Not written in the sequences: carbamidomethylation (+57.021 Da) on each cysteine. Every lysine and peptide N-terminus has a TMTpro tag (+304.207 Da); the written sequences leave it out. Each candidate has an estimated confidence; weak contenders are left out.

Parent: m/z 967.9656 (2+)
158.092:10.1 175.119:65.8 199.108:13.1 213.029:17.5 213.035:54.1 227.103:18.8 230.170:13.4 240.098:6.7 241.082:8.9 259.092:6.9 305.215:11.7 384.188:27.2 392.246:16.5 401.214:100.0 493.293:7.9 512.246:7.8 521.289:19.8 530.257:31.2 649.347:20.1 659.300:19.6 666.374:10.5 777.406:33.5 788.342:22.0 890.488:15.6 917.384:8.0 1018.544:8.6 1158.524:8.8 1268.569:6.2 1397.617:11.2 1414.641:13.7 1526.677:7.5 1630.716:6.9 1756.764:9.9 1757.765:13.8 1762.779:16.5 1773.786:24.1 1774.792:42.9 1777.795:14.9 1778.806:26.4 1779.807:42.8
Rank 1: SEQQLQEEEEPER
Probability correct: 0.99
Close rivals: none
Elemental formula: C73[13C]7H128N20[15N]2O33 | Precursor error: -1.2 ppm | Intensity explained: 62% | Protein's organism: Rattus norvegicus | Precursor neutral mass: 1933.917 Da | Stretches of unproven order: P11-E12
Fragment ions: 175.119 is y1 +R, 401.214 is y3 +PE, 530.257 is y4 +E, 659.300 is y5 +E, 788.342 is y6 +E, 917.384 is y7 +E, 1158.524 is y9 +LQ, 1414.641 is y11 +QQ, 392.246 is b1 +S, 521.289 is b2 +E, 649.347 is b3 +Q, 777.406 is b4 +Q, 890.488 is b5 +L, 1018.544 is b6 +Q, 158.092 is y1-NH3, 384.188 is y3-NH3, 512.246 is y4-H2O, 1268.569 is y10-H2O, 1397.617 is y11-NH3, 493.293 is a2, 199.108 is int(EP-CO), 227.103 is int(EP), 241.082 is int(EE-H2O), 259.092 is int(EE), 305.215 is tag ion

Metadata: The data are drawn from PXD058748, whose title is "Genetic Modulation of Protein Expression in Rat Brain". Sample species: Rattus norvegicus. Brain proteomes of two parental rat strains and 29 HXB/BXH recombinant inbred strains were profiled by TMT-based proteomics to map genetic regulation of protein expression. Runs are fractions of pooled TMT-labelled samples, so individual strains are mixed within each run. The sample: material: whole brain. Cleaved with trypsin. Recorded with HCD fragmentation (instrument: Orbitrap Fusion).